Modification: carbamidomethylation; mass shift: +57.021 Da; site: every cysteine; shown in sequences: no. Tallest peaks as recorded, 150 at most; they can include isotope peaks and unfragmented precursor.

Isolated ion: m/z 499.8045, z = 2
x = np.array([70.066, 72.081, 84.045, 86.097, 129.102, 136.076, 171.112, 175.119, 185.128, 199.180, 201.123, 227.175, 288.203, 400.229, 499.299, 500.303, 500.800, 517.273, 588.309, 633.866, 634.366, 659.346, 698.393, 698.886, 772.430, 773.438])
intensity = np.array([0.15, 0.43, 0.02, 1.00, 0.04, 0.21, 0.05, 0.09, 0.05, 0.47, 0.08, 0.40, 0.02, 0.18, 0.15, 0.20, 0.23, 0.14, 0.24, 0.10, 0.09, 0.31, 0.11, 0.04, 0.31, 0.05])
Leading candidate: LLLAASASPR (confident, 99%)
Molecular formula: C44H79N13O13
Theoretical neutral mass: 997.5920 Da
Error: +2.4 ppm
Explained intensity: 62%
Backbone bonds with an ion: 5 of 9
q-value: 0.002
Species: Pseudomonas putida
Observed mass: 997.594 Da
Assignments:
175.119: y1
517.273: y5
588.309: y6
659.346: y7
772.430: y8
227.175: b2
199.180: a2
185.128: internal LA
70.066: imm P
86.097: imm L/I
773.438: y8 iso1

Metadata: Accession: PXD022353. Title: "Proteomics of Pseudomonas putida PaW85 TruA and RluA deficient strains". Taxon: Pseudomonas putida KT2440. Experimental condition: strain: PaW85 (KT2440 isogenic); material: whole cells; genotype: wild type; medium: M9 glucose + casamino acids; time: mid-log phase. Protease used: trypsin. The measurements were made on LTQ Orbitrap XL.